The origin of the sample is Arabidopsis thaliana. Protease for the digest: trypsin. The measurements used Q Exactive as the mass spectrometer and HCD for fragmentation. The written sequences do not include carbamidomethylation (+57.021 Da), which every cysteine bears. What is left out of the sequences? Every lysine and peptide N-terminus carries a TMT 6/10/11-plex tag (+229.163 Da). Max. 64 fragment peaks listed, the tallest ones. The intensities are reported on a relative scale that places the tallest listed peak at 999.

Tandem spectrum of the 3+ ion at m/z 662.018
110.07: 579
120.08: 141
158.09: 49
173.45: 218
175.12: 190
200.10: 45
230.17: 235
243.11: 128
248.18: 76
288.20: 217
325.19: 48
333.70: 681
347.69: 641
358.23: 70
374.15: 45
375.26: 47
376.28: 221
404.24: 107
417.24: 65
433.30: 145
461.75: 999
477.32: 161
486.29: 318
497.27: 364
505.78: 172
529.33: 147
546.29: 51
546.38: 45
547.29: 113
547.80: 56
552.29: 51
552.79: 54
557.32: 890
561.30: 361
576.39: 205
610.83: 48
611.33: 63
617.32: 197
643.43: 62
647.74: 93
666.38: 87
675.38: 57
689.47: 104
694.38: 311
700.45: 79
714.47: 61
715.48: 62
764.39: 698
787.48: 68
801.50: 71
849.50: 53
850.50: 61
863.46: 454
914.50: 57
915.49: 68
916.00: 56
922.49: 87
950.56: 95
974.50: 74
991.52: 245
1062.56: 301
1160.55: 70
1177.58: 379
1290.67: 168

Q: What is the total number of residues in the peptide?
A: 15 residues.

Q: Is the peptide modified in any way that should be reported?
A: No, none to report.

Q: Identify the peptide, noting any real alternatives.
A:
  QQAHLDAQVFAEELR: almost certain

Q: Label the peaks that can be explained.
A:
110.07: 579 Imm-H
120.08: 141 Imm-F
158.09: 49 y1-NH3
173.45: 218 ?
175.12: 190 y1
200.10: 45 QA internal
230.17: 235 cleaved tag
243.11: 128 ?
248.18: 76 ?
288.20: 217 y2
325.19: 48 ?
333.70: 681 ?
347.69: 641 b4^2+
358.23: 70 b1
374.15: 45 ?
375.26: 47 ?
376.28: 221 ?
404.24: 107 b5^2+
417.24: 65 y3
433.30: 145 ?
461.75: 999 b6^2+
477.32: 161 ?
486.29: 318 b2
497.27: 364 b7^2+
505.78: 172 ?
529.33: 147 a3
546.29: 51 y4
546.38: 45 ?
547.29: 113 ?
547.80: 56 ?
552.29: 51 b8-H2O^2+
552.79: 54 b8-H2O^2+ isotope
557.32: 890 b3
561.30: 361 b8^2+
576.39: 205 ?
610.83: 48 b9^2+
611.33: 63 ?
617.32: 197 y5
643.43: 62 ?
647.74: 93 ?
666.38: 87 a4
675.38: 57 ?
689.47: 104 ?
694.38: 311 b4
700.45: 79 ?
714.47: 61 ?
715.48: 62 ?
764.39: 698 y6
787.48: 68 ?
801.50: 71 ?
849.50: 53 ?
850.50: 61 ?
863.46: 454 y7
914.50: 57 ?
915.49: 68 ?
916.00: 56 ?
922.49: 87 b6
950.56: 95 ?
974.50: 74 y8-NH3
991.52: 245 y8
1062.56: 301 y9
1160.55: 70 y10-NH3
1177.58: 379 y10
1290.67: 168 y11